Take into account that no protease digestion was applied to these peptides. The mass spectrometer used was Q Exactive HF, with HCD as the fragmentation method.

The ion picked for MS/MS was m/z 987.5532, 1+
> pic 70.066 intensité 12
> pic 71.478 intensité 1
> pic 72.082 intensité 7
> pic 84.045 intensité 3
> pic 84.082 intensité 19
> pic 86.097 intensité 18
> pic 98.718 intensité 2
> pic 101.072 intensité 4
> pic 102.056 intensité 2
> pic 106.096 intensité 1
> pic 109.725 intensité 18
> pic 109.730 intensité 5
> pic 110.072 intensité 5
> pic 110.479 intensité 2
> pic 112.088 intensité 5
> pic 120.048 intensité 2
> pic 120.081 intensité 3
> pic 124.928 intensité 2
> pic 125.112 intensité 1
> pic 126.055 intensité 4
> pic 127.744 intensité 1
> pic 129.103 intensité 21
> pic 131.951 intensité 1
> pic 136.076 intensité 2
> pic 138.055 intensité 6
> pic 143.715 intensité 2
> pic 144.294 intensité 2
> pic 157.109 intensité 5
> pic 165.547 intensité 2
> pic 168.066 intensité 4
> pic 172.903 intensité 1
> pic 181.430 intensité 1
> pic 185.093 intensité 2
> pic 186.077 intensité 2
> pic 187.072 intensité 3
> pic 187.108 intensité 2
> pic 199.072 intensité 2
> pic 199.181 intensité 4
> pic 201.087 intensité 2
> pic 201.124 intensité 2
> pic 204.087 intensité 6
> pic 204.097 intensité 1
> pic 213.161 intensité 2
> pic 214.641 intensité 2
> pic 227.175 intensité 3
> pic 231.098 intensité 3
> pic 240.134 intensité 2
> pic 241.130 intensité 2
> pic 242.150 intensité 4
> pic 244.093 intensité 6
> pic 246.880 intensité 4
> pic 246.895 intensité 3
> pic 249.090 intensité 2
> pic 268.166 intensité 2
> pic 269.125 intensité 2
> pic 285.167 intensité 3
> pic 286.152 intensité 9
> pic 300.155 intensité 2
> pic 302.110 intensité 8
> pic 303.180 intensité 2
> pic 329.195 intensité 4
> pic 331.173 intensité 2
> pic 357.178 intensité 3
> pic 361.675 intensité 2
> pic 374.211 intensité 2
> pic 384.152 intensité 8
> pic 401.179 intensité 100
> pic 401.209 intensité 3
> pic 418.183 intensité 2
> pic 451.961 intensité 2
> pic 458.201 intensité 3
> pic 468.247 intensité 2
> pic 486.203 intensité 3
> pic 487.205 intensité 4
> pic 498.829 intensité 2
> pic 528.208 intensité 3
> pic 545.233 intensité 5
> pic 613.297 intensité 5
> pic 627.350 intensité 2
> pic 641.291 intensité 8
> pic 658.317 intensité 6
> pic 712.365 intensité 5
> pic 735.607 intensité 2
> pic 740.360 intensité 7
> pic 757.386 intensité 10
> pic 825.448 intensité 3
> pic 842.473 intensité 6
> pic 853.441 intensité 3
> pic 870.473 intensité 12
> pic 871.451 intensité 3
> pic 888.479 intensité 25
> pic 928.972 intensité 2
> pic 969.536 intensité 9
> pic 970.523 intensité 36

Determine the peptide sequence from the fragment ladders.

For precursor m/z 987.5532 and charge 1+: neutral mass 986.546 Da.

b ladder, starting at 1.007 for a proton, read from the N-terminus:
b2 286.152: +285.145 = maybe E + R, or V + W; order not shown
b3 401.179: +115.027 = D
b4 458.201: +57.022 = G
b5 545.233: +87.032 = S
b6 658.317: +113.084 = L/I
b7 757.386: +99.069 = V
b8 870.473: +113.087 = L/I
Gap between the last b ion and the whole peptide (MH+, less water): 99.07 = V

Combined: <gap 285.145>DGSLVLV. These steps give only the mass of each gap. L stands for leucine or isoleucine, which have the same mass.

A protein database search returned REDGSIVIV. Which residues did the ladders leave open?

- RE: calculated 285.144, observed 285.145
Its calculated mass is 986.540 Da, and the precursor gives 986.546.

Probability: 99%
Interpreted peaks: 401.18 b3+, 970.52 precursor-NH3+, 86.10 L/I immonium, 870.47 b8+, 757.39 b7+, 286.15 b2+, 969.54 precursor-H2O+, 641.29 b6-NH3+, 740.36 b7-NH3+, 72.08 V immonium, 842.47 a8+, 658.32 b6+, 545.23 b5+, 112.09 R-NH3 immonium, 528.21 b5-NH3+, 853.44 b8-NH3+, 458.20 b4+, 84.05 E-H2O immonium, 201.12 SI internal, 102.06 E immonium, 213.16 y2-H2O+